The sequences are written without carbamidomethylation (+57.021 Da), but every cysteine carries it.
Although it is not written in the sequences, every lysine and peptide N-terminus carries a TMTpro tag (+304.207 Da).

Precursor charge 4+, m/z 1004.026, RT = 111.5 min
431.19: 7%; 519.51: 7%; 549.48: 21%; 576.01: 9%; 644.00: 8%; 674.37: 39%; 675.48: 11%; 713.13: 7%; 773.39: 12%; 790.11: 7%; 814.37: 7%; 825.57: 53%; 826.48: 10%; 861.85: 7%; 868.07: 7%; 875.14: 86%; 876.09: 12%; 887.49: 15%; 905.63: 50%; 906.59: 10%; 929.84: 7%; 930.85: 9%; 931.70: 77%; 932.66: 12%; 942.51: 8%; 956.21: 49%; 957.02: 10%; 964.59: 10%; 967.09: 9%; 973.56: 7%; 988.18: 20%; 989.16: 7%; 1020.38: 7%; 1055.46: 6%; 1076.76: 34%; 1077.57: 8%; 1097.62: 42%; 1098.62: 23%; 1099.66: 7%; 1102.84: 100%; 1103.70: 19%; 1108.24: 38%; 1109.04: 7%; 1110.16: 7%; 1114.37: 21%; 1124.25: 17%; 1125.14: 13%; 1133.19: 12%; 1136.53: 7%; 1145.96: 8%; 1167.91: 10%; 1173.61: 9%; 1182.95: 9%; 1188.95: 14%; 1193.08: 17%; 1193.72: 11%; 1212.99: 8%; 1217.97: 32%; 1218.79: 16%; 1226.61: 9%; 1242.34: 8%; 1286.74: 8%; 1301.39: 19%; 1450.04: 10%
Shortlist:
1) GLDYYTGVIYEAVLLQTPTQAGEEPLNVGSVAAGGR (prob. 90%)
Mods: only the fixed ones
Chemical formula: C173[13C]7H283N43[15N]2O58
Theoretical neutral mass: 4012.0754 Da
Explained intensity: 66%
Cleavages seen: 16 of 35
Organism: Homo sapiens
Neutral mass: 4012.075 Da
Stretches of unproven order: G1-V8, Y10-E11, P18-A21, G22-E23, P25-L26, G29-V31, A32-R36
Assignments: [(431.19, "y5"), (674.37, "y8"), (773.39, "y9"), (887.49, "y10"), (1097.62, "y12"), (549.48, "y12 2+"), (1226.61, "y13"), (905.63, "y19 2+"), (956.21, "y20 2+"), (1020.38, "y21 2+"), (1076.76, "y22 2+"), (1133.19, "y23 2+"), (1182.95, "y24 2+"), (1217.97, "y25 2+"), (1173.61, "b8"), (1286.74, "b9"), (825.57, "b12 2+"), (875.14, "b13 2+"), (931.70, "b14 2+"), (988.18, "b15 2+"), (1102.84, "b17 2+"), (1301.39, "b21 2+"), (1124.25, "y23-H2O 2+"), (1450.04, "b24-H2O 2+ or b10"), (675.48, "y8 isotope"), (1098.62, "y12 isotope")]

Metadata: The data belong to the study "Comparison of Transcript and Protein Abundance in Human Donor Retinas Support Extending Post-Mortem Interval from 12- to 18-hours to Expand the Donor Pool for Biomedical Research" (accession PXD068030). Derived from Homo sapiens. Experimental condition: material: retina (macular punch inferior to fovea); mixed in multiplex: post-mortem interval 12 h and 18 h, 7 donors; fraction: high pH fraction 31% acetonitrile. Digestion enzyme: trypsin. Run on Orbitrap Eclipse, fragmented with CID. Fragments were measured at unit resolution, so match them within 0.5 m/z.